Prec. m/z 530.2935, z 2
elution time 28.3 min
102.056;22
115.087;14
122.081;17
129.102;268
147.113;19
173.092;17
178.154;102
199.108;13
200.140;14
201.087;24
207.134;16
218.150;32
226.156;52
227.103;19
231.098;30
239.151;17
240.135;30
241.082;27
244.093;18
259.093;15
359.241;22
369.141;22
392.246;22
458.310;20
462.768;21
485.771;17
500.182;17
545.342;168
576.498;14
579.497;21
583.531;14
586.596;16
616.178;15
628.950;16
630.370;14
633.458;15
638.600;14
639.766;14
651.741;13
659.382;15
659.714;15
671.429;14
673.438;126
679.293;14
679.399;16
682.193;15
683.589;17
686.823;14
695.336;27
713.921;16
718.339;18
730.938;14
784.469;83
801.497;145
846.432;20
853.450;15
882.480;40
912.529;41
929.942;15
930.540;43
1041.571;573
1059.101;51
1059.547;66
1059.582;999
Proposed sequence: EEQKSVRLA
Chance of being right: 99%
PTMs: none
Calculated monoisotopic mass: 1058.5720 Da
Matched intensity: 49%
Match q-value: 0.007
From protein: MICOS complex subunit MIC25 (CHCHD6, Q9BRQ6)
Protein's organism: Homo sapiens
Assigned peaks:
ion	m/z
y3	359.241
y4	458.310
y5	545.342
y6	673.438
y7	801.497
y8	930.540
b2	259.093
b8 2+	485.771
y7-NH3	784.469
y7-H2O 2+	392.246
y8-H2O	912.529
b2-H2O	241.082
b3-H2O	369.141
a1	102.056
a2	231.098
prec	1059.582

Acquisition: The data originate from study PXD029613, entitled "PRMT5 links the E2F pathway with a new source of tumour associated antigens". The sample was obtained from Homo sapiens. Take into account that no protease digestion was applied to these peptides. Acquired on Orbitrap Fusion Lumos.